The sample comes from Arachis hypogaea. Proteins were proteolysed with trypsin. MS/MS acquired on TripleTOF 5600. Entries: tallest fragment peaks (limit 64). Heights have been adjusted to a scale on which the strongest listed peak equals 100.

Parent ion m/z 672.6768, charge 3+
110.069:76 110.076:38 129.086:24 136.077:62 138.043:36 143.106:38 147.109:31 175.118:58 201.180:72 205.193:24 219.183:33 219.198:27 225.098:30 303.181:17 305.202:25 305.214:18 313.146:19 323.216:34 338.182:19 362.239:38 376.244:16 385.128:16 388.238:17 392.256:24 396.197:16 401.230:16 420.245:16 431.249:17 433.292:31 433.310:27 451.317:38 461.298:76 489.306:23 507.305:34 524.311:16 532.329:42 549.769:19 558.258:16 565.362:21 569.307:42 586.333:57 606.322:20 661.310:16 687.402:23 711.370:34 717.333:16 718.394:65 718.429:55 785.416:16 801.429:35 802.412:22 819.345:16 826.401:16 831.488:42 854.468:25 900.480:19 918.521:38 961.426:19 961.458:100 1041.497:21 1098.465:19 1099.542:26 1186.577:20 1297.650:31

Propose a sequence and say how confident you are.
(itraq8)-GVAADISHC(cam)NTPSQVR
Est. probability: 99%

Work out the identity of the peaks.
y1: 175.118
y5: 586.333
y7: 801.429
y8: 961.458
y9^2: 549.769
b1: 362.239
b2: 461.298
b3: 532.329
b5: 718.394
b6: 831.488
b7: 918.521
y2-NH3^2: 129.086
y5-NH3: 569.307
a2: 433.310
int ISH: 338.182
int SHC(cam): 385.128
imm(H): 110.069
tag ion: 305.214

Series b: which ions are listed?
b1, b2, b3, b5, b6 and b7.